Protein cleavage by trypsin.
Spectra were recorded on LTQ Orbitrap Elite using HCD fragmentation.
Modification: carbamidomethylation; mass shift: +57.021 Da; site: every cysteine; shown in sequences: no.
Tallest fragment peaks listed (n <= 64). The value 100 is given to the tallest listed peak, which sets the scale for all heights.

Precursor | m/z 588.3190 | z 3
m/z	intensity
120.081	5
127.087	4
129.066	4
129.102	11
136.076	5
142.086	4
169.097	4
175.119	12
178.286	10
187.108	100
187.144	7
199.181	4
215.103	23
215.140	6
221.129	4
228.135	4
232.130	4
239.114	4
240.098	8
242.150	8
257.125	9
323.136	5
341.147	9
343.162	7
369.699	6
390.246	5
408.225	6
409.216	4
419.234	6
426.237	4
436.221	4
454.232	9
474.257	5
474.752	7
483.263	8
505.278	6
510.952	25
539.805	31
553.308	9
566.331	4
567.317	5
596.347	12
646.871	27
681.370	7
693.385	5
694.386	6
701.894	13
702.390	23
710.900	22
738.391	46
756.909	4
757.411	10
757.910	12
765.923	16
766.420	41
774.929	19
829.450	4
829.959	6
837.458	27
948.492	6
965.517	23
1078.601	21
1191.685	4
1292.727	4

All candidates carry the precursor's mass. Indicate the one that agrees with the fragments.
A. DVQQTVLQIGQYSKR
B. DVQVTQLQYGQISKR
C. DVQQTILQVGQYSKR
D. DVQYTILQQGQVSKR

Answer C: DVQQTILQVGQYSKR.

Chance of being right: 99%
Matched peaks: 175.119 y1; 390.246 y3; 553.308 y4; 681.370 y5; 738.391 y6; 369.699 y6 2+; 837.458 y7; 419.234 y7 2+; 965.517 y8; 483.263 y8 2+; 1078.601 y9; 539.805 y9 2+; 1191.685 y10; 596.347 y10 2+; 1292.727 y11; 646.871 y11 2+; 710.900 y12 2+; 774.929 y13 2+; 215.103 b2; 343.162 b3; 948.492 y8-NH3; 474.257 y8-H2O 2+; 474.752 y8-NH3 2+; 701.894 y12-H2O 2+; 702.390 y12-NH3 2+; 765.923 y13-H2O 2+; 766.420 y13-NH3 2+; 187.108 a2; 187.144 int. TI-CO; 215.140 int. TI; 228.135 int. VQ; 242.150 int. LQ; 257.125 int. QQ; 136.076 immonium Y